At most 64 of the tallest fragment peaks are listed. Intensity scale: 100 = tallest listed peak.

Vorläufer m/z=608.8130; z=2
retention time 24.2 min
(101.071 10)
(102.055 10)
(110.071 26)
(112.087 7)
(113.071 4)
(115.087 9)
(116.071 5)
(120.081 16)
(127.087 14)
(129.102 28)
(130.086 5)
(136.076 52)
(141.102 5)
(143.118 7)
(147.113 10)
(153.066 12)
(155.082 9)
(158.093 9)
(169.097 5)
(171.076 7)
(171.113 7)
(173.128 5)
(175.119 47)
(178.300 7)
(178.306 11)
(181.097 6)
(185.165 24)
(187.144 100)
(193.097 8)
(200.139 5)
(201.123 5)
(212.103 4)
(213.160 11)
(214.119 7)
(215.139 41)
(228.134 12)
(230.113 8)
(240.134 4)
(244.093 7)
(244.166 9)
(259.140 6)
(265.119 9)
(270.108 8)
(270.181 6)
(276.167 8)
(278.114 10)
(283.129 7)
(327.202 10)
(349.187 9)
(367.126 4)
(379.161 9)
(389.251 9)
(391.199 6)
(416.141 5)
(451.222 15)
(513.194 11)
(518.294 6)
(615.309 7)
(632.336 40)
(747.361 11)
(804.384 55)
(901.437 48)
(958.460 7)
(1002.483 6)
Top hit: TLTPGDNEITR
Match probability: 99%
Modifications: none; Monoisotopic mass: 1215.6095 Da; Precursor error: +1.6 ppm; Bonds covered: 9 of 10; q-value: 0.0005; Neutral mass: 1215.611 Da
Assignments:
(101.071 10) "none"
(102.055 10) "imm E"
(110.071 26) "none"
(112.087 7) "imm R-NH3"
(113.071 4) "none"
(115.087 9) "none"
(116.071 5) "none"
(120.081 16) "none"
(127.087 14) "int(PG-CO)"
(129.102 28) "none"
(130.086 5) "none"
(136.076 52) "none"
(141.102 5) "none"
(143.118 7) "none"
(147.113 10) "none"
(153.066 12) "none"
(155.082 9) "int(PG)"
(158.093 9) "y_1-NH3"
(169.097 5) "none"
(171.076 7) "none"
(171.113 7) "none"
(173.128 5) "none"
(175.119 47) "y_1"
(178.300 7) "none"
(178.306 11) "none"
(181.097 6) "none"
(185.165 24) "none"
(187.144 100) "a_2"
(193.097 8) "none"
(200.139 5) "none"
(201.123 5) "none"
(212.103 4) "none"
(213.160 11) "none"
(214.119 7) "none"
(215.139 41) "b_2"
(228.134 12) "none"
(230.113 8) "none"
(240.134 4) "none"
(244.093 7) "int(NE)"
(244.166 9) "none"
(259.140 6) "y_2-NH3"
(265.119 9) "none"
(270.108 8) "int(PGD)"
(270.181 6) "none"
(276.167 8) "y_2"
(278.114 10) "none"
(283.129 7) "none"
(327.202 10) "none"
(349.187 9) "none"
(367.126 4) "none"
(379.161 9) "none"
(389.251 9) "y_3"
(391.199 6) "none"
(416.141 5) "int(GDNE)"
(451.222 15) "y_8 2+"
(513.194 11) "int(PGDNE)"
(518.294 6) "y_4"
(615.309 7) "y_5-NH3"
(632.336 40) "y_5"
(747.361 11) "y_6"
(804.384 55) "y_7"
(901.437 48) "y_8"
(958.460 7) "none"
(1002.483 6) "y_9"

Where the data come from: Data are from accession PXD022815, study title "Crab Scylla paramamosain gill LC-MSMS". organism=Scylla paramamosain. Enzyme used for proteolysis: trypsin. Note that the data were acquired on Orbitrap Fusion Lumos with HCD fragmentation.